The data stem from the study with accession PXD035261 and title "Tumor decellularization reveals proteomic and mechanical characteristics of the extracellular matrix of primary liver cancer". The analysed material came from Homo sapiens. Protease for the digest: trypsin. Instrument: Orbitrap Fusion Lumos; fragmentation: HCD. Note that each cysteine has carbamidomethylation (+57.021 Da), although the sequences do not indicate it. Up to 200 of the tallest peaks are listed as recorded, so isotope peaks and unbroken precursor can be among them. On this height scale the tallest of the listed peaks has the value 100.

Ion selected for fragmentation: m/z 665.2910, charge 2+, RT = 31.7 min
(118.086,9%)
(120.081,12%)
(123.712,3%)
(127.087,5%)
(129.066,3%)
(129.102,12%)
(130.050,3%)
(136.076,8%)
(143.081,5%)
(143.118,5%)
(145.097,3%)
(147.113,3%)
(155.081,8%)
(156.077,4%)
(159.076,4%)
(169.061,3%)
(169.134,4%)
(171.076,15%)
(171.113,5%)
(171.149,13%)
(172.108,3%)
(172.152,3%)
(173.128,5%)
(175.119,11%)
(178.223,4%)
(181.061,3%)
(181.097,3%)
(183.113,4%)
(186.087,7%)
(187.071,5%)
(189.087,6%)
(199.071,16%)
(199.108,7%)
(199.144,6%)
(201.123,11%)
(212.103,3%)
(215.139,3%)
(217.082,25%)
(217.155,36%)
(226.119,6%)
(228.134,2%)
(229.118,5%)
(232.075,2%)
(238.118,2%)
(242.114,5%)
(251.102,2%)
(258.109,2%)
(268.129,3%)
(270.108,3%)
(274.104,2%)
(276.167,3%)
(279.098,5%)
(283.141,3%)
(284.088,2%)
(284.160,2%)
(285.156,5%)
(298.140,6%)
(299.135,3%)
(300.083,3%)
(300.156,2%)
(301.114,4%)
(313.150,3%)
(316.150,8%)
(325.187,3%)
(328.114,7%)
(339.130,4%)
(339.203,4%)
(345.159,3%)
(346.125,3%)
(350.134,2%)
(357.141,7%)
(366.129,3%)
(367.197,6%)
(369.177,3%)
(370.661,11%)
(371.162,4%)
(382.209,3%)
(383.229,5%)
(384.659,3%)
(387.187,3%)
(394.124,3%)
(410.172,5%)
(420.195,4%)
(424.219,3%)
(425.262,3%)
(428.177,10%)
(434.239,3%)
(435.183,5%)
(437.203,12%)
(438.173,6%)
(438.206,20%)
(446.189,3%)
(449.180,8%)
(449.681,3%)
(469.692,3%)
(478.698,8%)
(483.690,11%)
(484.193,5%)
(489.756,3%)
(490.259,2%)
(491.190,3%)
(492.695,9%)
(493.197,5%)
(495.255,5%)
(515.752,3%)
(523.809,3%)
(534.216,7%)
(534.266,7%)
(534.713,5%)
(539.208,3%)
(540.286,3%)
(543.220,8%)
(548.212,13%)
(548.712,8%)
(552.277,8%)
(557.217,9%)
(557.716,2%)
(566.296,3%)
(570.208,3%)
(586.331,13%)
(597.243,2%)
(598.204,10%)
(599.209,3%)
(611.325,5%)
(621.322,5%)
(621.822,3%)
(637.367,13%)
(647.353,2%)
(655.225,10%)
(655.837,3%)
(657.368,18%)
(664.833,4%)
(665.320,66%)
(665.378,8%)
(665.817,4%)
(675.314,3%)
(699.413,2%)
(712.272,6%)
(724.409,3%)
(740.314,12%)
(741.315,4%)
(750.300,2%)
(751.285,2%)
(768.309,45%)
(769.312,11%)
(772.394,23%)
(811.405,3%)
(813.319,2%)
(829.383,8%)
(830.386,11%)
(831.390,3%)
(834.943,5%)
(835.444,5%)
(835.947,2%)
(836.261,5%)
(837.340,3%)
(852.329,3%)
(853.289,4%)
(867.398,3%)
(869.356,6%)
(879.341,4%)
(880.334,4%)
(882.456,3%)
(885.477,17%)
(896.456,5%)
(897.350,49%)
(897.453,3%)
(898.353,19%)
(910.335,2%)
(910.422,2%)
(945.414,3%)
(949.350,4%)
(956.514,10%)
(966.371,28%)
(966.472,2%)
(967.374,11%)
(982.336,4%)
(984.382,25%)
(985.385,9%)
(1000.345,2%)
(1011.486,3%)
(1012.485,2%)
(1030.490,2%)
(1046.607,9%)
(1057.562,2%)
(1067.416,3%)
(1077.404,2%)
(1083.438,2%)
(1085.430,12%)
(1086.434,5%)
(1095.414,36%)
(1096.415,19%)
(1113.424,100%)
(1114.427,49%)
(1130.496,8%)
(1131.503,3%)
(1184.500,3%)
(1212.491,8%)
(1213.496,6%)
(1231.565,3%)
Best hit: GQDHCGIESEVV
Estimated probability: 0.99
Modified residues: only the fixed ones
Formula: C53H84N16O22S
Monoisotopic mass: 1328.5667 Da
Mass error: +0.6 ppm
Explained intensity: 49%
Backbone bonds with an ion: 10 of 11
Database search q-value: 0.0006
From protein: Cathepsin B (CTSB, P07858)
Protein positions: 315-326
Taxon: Homo sapiens
Neutral mass: 1328.567 Da
Specificity: one end was not made by the enzyme
Residues the ladder does not order: G1-Q2
Peaks accounted for: 118.086 is y1+; 217.155 is y2+; 186.087 is b2+; 301.114 is b3+; 438.173 is b4+; 598.204 is b5+; 655.225 is b6+; 328.114 is b6++; 768.309 is b7+; 384.659 is b7++; 897.350 is b8+; 449.180 is b8++; 984.382 is b9+; 492.695 is b9++; 1113.424 is b10+; 557.217 is b10++; 1212.491 is b11+; 199.144 is y2-H2O+; 169.061 is b2-NH3+; 284.088 is b3-NH3+; 750.300 is b7-H2O+; 751.285 is b7-NH3+; 879.341 is b8-H2O+; 966.371 is b9-H2O+; 483.690 is b9-H2O++; 1095.414 is b10-H2O+; 548.212 is b10-H2O++; 570.208 is a5+; 740.314 is a7+; 869.356 is a8+; 1085.430 is a10+; 1184.500 is a11+; 143.118 is internal GI-CO; 171.113 is internal GI; 189.087 is internal ES-CO; 199.071 is internal ES-H2O; 201.123 is internal EV-CO; 217.082 is internal ES; 229.118 is internal EV; 298.140 is internal SEV-H2O; 300.156 is internal GIE; 316.150 is internal SEV; 346.125 is internal ESE; 387.187 is internal GIES; 449.681 is b8++ 13C; 484.193 is b9-H2O++ 13C; 493.197 is b9++ 13C; 548.712 is b10-H2O++ 13C; 557.716 is b10++ 13C; 599.209 is b5+ 13C; 741.315 is a7+ 13C; 769.312 is b7+ 13C; 898.353 is b8+ 13C; 967.374 is b9-H2O+ 13C; 985.385 is b9+ 13C; 1086.434 is a10+ 13C; 1096.415 is b10-H2O+ 13C; 1114.427 is b10+ 13C; 1213.496 is b11+ 13C